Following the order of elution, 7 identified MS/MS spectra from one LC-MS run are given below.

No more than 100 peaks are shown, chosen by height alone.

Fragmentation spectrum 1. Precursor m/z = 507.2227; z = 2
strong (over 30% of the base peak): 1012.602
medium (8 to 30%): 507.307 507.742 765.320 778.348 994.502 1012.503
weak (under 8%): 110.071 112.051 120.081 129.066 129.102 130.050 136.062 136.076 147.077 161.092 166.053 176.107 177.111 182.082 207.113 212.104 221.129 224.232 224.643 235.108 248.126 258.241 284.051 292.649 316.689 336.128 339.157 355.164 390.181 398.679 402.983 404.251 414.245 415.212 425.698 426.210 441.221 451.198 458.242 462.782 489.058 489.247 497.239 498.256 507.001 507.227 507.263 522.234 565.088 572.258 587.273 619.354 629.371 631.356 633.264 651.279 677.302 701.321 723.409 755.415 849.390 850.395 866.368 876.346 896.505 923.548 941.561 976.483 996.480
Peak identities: 120.081 is Imm-F; 166.053 is y1; 221.129 is a2; 451.198 is y3; 522.234 is y4; 633.264 is y5-H2O; 651.279 is y5; 701.321 is y6-CH4SO; 765.320 is y6; 866.368 is y7
Proposed peptides:
1. FTNEAREM(ox) (very likely)
Mods: oxidation on M8
Calculated mass: 1012.4284 Da
Error: +2.4 ppm
Share of listed intensity explained: 13%

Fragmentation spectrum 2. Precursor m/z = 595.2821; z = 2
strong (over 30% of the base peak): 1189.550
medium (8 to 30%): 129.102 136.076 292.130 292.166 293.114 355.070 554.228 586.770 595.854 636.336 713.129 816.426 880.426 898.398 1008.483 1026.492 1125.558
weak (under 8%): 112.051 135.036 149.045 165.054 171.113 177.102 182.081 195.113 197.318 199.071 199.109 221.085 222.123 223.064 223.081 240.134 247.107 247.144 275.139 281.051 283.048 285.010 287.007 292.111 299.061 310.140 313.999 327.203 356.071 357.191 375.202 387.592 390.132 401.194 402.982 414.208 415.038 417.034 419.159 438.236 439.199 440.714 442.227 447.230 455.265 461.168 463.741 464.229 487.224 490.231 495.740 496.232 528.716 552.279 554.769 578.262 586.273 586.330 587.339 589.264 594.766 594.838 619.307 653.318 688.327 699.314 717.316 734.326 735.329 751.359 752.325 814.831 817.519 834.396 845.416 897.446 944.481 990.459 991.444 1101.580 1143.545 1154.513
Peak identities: 136.076 is Imm-Y; 182.081 is y1; 275.139 is b2-NH3; 292.130 is y2-H2O; 292.166 is b2; 293.114 is y2-NH3; 310.140 is y2; 327.203 is internal PTK; 375.202 is b3-CH4SO; 438.236 is y3; 439.199 is b3; 440.714 is b7++; 442.227 is internal DPTK; 455.265 is internal PTKQ; 461.168 is internal M(ox)DPT; 490.231 is b4-CH4SO; 495.740 is b8-H2O++; 496.232 is b8-NH3++; 554.228 is b4; 586.273 is prec-H2O++; 586.770 is prec-NH3++; 619.307 is y5-NH3; 636.336 is y5; 688.327 is b6-CH4SO; 751.359 is y6; 752.325 is b6; 816.426 is b7-CH4SO; 834.396 is y7-CH4SO; 880.426 is b7; 898.398 is y7; 944.481 is b8-CH4SO; 1008.483 is b8; 1026.492 is y8; 1189.550 is prec
Proposed peptides:
1. YKM(ox)DPTKQY (near certain)
Mods: oxidation on M3
Calculated mass: 1188.5485 Da
Error: +1.0 ppm
Share of listed intensity explained: 62%

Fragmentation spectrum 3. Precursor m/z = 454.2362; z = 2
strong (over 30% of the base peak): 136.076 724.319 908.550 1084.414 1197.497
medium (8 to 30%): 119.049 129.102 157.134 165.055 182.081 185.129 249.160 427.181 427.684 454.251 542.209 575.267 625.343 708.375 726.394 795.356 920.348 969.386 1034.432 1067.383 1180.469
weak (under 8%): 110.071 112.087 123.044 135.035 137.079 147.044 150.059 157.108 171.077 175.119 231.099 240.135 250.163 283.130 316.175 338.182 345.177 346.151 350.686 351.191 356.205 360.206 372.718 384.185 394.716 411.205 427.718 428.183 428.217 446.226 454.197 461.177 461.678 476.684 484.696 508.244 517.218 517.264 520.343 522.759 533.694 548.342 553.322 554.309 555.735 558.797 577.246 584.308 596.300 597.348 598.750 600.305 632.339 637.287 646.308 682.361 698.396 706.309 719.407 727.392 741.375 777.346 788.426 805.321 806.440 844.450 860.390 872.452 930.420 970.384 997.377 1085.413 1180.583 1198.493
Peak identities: 112.087 is Imm-R-NH3; 136.076 is Imm-Y; 137.079 is Imm-Y M+1; 182.081 is y1; 283.130 is y2; 356.205 is b3; 554.309 is b5; 597.348 is a6; 625.343 is b6; 698.396 is a7; 708.375 is y6; 726.394 is b7; 727.392 is b7 M+1
Proposed peptides:
1. AQRPTATY (very likely)
Mods: none
Calculated mass: 906.4559 Da
Error: +2.1 ppm
Share of listed intensity explained: 21%

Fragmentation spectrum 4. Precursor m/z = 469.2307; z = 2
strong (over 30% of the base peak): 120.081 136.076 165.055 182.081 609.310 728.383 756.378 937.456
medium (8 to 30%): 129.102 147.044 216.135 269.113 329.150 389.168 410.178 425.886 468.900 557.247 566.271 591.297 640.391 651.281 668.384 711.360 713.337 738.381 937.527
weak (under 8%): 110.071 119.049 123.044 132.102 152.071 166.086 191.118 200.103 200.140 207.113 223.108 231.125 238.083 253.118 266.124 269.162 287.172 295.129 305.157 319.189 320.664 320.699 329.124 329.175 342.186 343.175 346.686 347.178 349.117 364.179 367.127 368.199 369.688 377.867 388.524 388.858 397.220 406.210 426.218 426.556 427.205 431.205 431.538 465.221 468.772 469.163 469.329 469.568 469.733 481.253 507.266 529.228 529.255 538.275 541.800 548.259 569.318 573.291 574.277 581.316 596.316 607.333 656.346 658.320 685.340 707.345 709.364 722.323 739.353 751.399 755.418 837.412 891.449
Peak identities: 110.071 is Imm-H; 120.081 is Imm-F; 136.076 is Imm-Y; 182.081 is y1; 200.140 is b2; 305.157 is b7++; 319.189 is b3-H2O; 329.150 is y2; 369.688 is b8-H2O++; 481.253 is b5; 538.275 is b6; 581.316 is a7; 591.297 is b7-H2O; 609.310 is b7; 728.383 is a8; 739.353 is b8-NH3; 756.378 is b8; 937.456 is prec
Proposed peptides:
1. AKHGSGAFY (near certain)
Mods: none
Calculated mass: 936.4454 Da
Error: +1.6 ppm
Share of listed intensity explained: 52%
Looks chimeric with: VQRQGVSY (2+), giving 269.113 is y2; 569.318 is b5; 668.384 is b6; 709.364 is y6; 755.418 is b7

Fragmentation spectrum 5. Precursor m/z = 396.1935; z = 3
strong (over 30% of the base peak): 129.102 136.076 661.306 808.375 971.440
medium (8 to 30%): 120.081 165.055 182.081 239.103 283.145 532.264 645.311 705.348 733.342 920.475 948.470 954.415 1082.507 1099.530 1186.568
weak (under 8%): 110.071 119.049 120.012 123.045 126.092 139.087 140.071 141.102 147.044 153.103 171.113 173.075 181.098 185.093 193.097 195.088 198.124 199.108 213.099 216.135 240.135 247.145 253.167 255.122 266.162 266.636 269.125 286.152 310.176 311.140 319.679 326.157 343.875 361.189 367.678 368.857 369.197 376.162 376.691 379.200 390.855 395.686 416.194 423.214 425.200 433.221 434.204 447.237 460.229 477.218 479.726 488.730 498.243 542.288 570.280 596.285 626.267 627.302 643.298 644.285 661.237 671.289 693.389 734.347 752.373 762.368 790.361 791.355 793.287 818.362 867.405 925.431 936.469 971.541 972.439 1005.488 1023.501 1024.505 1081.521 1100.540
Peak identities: 110.071 is Imm-H; 120.081 is Imm-F; 136.076 is Imm-Y; 181.098 is b3-H2O++; 182.081 is y1; 195.088 is internal HG; 198.124 is b2-H2O; 199.108 is b2-NH3; 216.135 is b2; 239.103 is y2; 255.122 is b4-NH3++; 266.636 is y4++; 283.145 is internal YF-CO; 286.152 is internal ER; 311.140 is internal YF; 361.189 is b3-H2O; 376.162 is y3; 379.200 is b3; 423.214 is internal ERH; 433.221 is internal FER; 477.218 is y7-H2O++; 532.264 is y4; 570.280 is internal FERH; 596.285 is internal YFER; 643.298 is y5-H2O; 644.285 is y5-NH3; 661.306 is y5; 790.361 is y6-H2O; 791.355 is y6-NH3; 808.375 is y6; 920.475 is a7; 948.470 is b7; 954.415 is y7-NH3; 971.440 is y7; 972.439 is y7 M+1; 1005.488 is b8; 1081.521 is y8-H2O; 1082.507 is y8-NH3; 1099.530 is y8; 1100.540 is y8 M+1; 1186.568 is prec
Proposed peptides:
1. SKYFERHGY (near certain)
Mods: none
Calculated mass: 1185.5567 Da
Error: +1.7 ppm
Share of listed intensity explained: 67%

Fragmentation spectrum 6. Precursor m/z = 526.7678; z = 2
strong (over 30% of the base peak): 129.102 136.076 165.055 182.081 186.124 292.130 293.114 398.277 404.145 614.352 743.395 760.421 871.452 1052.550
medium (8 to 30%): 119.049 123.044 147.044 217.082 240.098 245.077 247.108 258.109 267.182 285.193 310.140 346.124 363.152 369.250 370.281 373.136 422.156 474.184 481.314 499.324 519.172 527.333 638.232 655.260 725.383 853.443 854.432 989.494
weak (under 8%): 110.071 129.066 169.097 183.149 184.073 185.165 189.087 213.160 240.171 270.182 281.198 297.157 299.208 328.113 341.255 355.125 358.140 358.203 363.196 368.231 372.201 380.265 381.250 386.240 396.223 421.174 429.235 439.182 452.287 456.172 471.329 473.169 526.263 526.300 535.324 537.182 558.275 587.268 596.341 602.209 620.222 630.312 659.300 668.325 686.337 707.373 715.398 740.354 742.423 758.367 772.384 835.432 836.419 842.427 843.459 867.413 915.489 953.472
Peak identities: 136.076 is Imm-Y; 169.097 is b2-NH3; 182.081 is y1; 185.165 is internal VL-CO; 186.124 is b2; 189.087 is internal TD-CO; 213.160 is internal VL; 217.082 is internal TD; 240.098 is internal EQ-H2O; 245.077 is internal DE; 258.109 is internal EQ; 267.182 is b3-H2O; 285.193 is b3; 292.130 is y2-H2O; 293.114 is y2-NH3; 310.140 is y2; 328.113 is internal TDE-H2O; 341.255 is internal KVL; 346.124 is internal TDE; 355.125 is internal DEQ-H2O; 363.196 is b7-H2O++; 370.281 is a4; 372.201 is b7++; 373.136 is internal DEQ; 380.265 is b4-H2O; 381.250 is b4-NH3; 398.277 is b4; 421.174 is y3-H2O; 422.156 is y3-NH3; 429.235 is internal VLTD; 439.182 is y3; 471.329 is a5; 474.184 is internal TDEQ; 481.314 is b5-H2O; 499.324 is b5; 537.182 is y4-NH3; 596.341 is b6-H2O; 614.352 is b6; 638.232 is y5-NH3; 655.260 is y5; 715.398 is a7; 725.383 is b7-H2O; 743.395 is b7; 843.459 is a8; 853.443 is b8-H2O; 854.432 is b8-NH3; 867.413 is y7; 871.452 is b8
Proposed peptides:
1. GKVLTDEQY (near certain)
Mods: none
Calculated mass: 1051.5186 Da
Error: +2.3 ppm
Share of listed intensity explained: 67%

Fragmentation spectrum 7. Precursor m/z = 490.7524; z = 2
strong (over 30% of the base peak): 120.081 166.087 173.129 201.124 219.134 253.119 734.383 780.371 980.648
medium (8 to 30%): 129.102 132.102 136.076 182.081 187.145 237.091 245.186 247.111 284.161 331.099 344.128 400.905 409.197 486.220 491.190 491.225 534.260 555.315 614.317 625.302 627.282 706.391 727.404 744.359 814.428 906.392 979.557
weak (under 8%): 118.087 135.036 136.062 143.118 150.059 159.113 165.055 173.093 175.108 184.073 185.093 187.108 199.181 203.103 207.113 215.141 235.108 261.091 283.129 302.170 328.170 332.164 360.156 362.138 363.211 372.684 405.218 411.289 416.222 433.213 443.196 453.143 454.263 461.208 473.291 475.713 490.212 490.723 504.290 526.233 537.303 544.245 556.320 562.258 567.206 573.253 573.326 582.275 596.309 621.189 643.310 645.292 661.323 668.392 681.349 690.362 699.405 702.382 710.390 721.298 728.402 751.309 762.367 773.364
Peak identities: 118.087 is y1; 173.129 is a2; 201.124 is b2; 219.134 is y2; 302.170 is y3-H2O; 332.164 is b3; 344.128 is internal MET-H2O; 360.156 is internal VME; 362.138 is internal MET; 433.213 is a4; 443.196 is b4-H2O; 461.208 is b4; 534.260 is a5; 544.245 is b5-H2O; 562.258 is b5; 643.310 is b6-H2O; 661.323 is b6; 744.359 is b7-H2O; 762.367 is b7
Proposed peptides:
1. TVMETVTTV (near certain)
Mods: none
Calculated mass: 979.4896 Da
Error: +0.7 ppm
Share of listed intensity explained: 23%

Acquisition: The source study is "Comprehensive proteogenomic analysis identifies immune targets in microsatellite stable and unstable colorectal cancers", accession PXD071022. Organism: Homo sapiens. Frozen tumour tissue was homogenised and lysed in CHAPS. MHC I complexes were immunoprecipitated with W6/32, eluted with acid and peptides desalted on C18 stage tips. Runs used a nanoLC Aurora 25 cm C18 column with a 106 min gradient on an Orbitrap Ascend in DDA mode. Conditions of this sample: material: primary tumor tissue (colon); clinical group: colorectal adenocarcinoma; extract: HLA class I peptides (W6/32 immunoprecipitation). Peptides analyzed as is, no protease digest. Instrument for these spectra: Orbitrap Ascend.